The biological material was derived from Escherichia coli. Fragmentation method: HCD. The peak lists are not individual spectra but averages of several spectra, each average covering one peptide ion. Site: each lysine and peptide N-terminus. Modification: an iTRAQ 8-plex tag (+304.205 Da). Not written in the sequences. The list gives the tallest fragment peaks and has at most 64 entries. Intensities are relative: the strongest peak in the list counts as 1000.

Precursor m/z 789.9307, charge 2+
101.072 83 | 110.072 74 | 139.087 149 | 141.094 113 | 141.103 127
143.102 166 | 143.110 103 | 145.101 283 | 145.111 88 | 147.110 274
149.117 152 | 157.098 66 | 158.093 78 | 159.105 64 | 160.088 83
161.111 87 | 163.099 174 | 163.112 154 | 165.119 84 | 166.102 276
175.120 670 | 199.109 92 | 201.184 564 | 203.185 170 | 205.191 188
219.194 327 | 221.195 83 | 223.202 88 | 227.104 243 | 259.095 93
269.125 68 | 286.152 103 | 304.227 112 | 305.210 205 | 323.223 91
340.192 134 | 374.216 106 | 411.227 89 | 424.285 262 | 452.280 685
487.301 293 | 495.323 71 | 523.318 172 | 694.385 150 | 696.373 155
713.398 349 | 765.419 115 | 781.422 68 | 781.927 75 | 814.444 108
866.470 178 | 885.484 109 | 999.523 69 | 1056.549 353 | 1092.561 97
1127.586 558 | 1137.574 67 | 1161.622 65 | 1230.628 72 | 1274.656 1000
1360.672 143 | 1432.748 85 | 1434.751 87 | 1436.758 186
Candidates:
- FAGNATPELAQR [0.99]
Formula: C62[13C]7H111N20[15N]O21
Explained intensity: 49%
Bonds covered: 9 of 11
Residues whose order the peaks leave open: P7-E8, A10-Q11
Marked peaks:
101.072 83 [imm. Q] | 110.072 74 [none] | 139.087 149 [none] | 141.094 113 [none] | 141.103 127 [none]
143.102 166 [none] | 143.110 103 [none] | 145.101 283 [none] | 145.111 88 [none] | 147.110 274 [none]
149.117 152 [none] | 157.098 66 [none] | 158.093 78 [y1-NH3] | 159.105 64 [none] | 160.088 83 [none]
161.111 87 [none] | 163.099 174 [none] | 163.112 154 [none] | 165.119 84 [none] | 166.102 276 [none]
175.120 670 [y1] | 199.109 92 [internal TP] | 201.184 564 [none] | 203.185 170 [none] | 205.191 188 [none]
219.194 327 [none] | 221.195 83 [none] | 223.202 88 [none] | 227.104 243 [internal PE] | 259.095 93 [none]
269.125 68 [none] | 286.152 103 [y2-NH3] | 304.227 112 [none] | 305.210 205 [cleaved tag] | 323.223 91 [none]
340.192 134 [internal PEL] | 374.216 106 [y3] | 411.227 89 [internal PELA] | 424.285 262 [a1] | 452.280 685 [b1]
487.301 293 [y4] | 495.323 71 [a2] | 523.318 172 [b2] | 694.385 150 [b4] | 696.373 155 [y6-NH3]
713.398 349 [y6] | 765.419 115 [b5] | 781.422 68 [p-NH3^2+] | 781.927 75 [p-NH3^2+ isotope] | 814.444 108 [y7]
866.470 178 [b6] | 885.484 109 [y8] | 999.523 69 [y9] | 1056.549 353 [y10] | 1092.561 97 [b8]
1127.586 558 [y11] | 1137.574 67 [none] | 1161.622 65 [none] | 1230.628 72 [none] | 1274.656 1000 [none]
1360.672 143 [none] | 1432.748 85 [none] | 1434.751 87 [none] | 1436.758 186 [none]